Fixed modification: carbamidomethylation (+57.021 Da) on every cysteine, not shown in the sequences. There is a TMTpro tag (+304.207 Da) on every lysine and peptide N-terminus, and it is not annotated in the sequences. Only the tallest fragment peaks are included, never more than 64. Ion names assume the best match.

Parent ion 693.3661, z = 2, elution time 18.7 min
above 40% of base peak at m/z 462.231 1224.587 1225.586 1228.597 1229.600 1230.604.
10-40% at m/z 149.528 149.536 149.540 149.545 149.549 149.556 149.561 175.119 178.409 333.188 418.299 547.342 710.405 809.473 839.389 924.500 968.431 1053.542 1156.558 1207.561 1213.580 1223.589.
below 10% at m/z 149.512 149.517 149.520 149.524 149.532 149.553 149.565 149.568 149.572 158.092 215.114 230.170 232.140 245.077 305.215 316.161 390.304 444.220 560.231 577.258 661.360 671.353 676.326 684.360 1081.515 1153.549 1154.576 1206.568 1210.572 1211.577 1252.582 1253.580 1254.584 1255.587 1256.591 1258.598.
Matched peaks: 175.119 is y1 | 232.140 is y2 | 333.188 is y3 | 462.231 is y4 | 577.258 is y5 | 676.326 is y6 | 839.389 is y7 | 968.431 is y8 | 418.299 is b1 | 547.342 is b2 | 710.405 is b3 | 809.473 is b4 | 924.500 is b5 | 1053.542 is b6 | 158.092 is y1-NH3 | 215.114 is y2-NH3 | 316.161 is y3-NH3 | 444.220 is y4-H2O | 560.231 is y5-NH3 | 390.304 is a1 | 684.360 is p-H2O 2+ | 305.215 is whole tag
Top candidate: IEYVDETGR
Confidence in the match: 0.99
Mods: only the fixed ones | Elemental formula: C54[13C]7H97N13[15N]2O21 | Calculated monoisotopic mass: 1384.7159 Da | Matched intensity: 33% | Bond coverage: 8 of 8 | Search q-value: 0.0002 | Protein: U4/U6.U5 tri-snRNP-associated protein 1 (SART1, O43290) | Precursor neutral mass: 1384.718 Da | Stretches of unproven order: none

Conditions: Origin (species): Homo sapiens. The sample: strain: HCT116; material: cell lysate; extract: soluble fraction after 48-58 °C heat gradient; multiplexed treatments: water control, O-acetyl-ADP-ribose, ADP-ribose, nicotinamide, NAD, AMP (1 mM each). Digestion of the proteins employed trypsin. Recorded with HCD fragmentation (instrument: Orbitrap Fusion Lumos).